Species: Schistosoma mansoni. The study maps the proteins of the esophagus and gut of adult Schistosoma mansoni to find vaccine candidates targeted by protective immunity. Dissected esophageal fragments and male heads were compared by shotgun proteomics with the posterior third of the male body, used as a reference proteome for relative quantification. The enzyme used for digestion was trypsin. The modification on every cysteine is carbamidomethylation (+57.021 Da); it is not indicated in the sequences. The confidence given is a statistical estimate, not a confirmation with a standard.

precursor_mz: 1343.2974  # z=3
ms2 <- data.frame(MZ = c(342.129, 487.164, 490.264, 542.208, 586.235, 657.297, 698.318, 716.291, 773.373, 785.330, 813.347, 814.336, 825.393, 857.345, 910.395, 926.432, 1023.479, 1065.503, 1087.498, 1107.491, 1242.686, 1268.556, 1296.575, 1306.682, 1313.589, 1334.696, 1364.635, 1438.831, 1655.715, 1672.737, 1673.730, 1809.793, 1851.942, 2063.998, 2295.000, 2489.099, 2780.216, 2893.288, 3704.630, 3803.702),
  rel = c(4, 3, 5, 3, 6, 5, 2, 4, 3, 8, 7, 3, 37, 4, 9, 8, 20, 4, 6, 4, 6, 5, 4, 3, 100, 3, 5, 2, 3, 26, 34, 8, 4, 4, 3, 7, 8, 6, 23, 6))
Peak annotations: [(342.13, "int PED"), (542.21, "int PEDAE"), (657.30, "y10²⁺"), (698.32, "int PPTCIE"), (716.29, "int PTCIED"), (825.39, "y6"), (1087.50, "y8"), (1268.56, "y21-NH3²⁺"), (1296.58, "y10-NH3"), (1313.59, "y10"), (1655.72, "y13-NH3"), (1672.74, "y13"), (1673.73, "y13+i"), (1809.79, "y14"), (3704.63, "y31")]
Sequences that fit:
  LLPPPTCIEDIPEDAESVELHPFDPEFDHQQQER, 60%